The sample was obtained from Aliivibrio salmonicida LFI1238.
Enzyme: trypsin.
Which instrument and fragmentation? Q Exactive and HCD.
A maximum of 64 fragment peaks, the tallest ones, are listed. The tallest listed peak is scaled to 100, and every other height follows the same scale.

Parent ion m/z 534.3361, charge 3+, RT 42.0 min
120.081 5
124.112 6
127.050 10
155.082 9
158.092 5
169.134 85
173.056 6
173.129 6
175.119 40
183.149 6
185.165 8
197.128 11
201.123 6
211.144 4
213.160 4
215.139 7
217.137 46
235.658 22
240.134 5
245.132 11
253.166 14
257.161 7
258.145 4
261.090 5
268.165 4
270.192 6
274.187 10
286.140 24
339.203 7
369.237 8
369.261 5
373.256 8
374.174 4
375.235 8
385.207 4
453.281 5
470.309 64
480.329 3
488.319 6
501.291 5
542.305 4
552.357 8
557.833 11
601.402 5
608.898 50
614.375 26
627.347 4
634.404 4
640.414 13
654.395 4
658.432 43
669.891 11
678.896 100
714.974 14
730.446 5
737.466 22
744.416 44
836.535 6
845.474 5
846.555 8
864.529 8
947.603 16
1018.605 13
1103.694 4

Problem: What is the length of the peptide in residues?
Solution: A total of 15 residues.

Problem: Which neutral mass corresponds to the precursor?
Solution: 1599.986 Da, where the mass equals 3 times (m/z − 1.00728).

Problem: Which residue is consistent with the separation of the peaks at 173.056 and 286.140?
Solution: Spacing 113.084 -> leucine or isoleucine (L/I), residue mass 113.084.

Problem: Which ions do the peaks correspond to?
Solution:
  175.12 y1
  274.19 y2
  373.26 y3
  470.31 y4
  235.66 y4++
  640.41 y6
  737.47 y7
  369.24 y7++
  947.60 y9
  552.36 y10++
  608.90 y11++
  658.43 y12++
  714.97 y13++
  173.06 b2
  286.14 b3
  385.21 b4
  654.40 b6
  864.53 b8
  1018.61 b10
  158.09 y1-NH3
  257.16 y2-NH3
  453.28 y4-NH3
  501.29 b10-NH3++
  557.83 b11-NH3++
  258.15 a3
  836.54 a8
  155.08 internal PG
  169.13 internal PV-CO
  183.15 internal PL-CO
  185.17 internal LV-CO
  197.13 internal PV
  211.14 internal PL
  213.16 internal LV
  268.17 internal LPG
  270.19 internal IR
  369.26 internal VIR
  480.33 internal IRPL

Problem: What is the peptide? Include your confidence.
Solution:
1. GDLVIRPLPGLPVVR | 99%
Likely interfering peptide: LMEIIRDELITVR (3+, m/z 534.31): b2 245.13, b3 374.17, y3 375.24, y4 488.32, y5 601.40, y6 730.45, y7 845.47